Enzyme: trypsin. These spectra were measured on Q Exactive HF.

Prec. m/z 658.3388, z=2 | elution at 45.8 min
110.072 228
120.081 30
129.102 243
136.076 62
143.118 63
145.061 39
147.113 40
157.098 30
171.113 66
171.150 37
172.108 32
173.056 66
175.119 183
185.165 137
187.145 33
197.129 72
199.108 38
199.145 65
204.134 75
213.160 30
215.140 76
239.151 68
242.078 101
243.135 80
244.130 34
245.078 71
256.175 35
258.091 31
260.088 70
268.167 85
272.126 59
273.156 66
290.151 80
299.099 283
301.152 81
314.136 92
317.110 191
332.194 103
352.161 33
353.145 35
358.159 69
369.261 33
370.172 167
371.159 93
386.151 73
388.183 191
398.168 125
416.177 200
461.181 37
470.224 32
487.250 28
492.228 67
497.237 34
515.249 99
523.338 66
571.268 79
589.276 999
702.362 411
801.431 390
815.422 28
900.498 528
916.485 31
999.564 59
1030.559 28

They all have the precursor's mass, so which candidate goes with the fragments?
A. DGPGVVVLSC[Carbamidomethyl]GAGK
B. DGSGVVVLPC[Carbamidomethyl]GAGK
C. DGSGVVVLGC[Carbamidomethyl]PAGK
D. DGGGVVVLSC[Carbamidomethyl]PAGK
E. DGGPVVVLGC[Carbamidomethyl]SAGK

Candidate B.

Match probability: 99%
Peak annotations:
- y1-H2O, 129.10
- a2, 145.06
- y1, 147.11
- internal-GV, 157.10
- internal-VV-CO, 171.15
- b2, 173.06
- internal-VL-CO, 185.17
- internal-VV, 199.15
- y2, 204.13
- internal-VL, 213.16
- b3-H2O, 242.08
- internal-SGV, 244.13
- internal-PC[Carbamidomethyl], 258.09
- b3, 260.09
- b4-H2O, 299.10
- internal-GSGV, 301.15
- b4, 317.11
- y4, 332.19
- internal-PC[Carbamidomethyl]GA, 386.15
- a5, 388.18
- b5-H2O, 398.17
- b5, 416.18
- a6, 487.25
- y5, 492.23
- b6-H2O, 497.24
- b6, 515.25
- y6, 589.28
- y7, 702.36
- y8, 801.43
- y9, 900.50
- y10, 999.56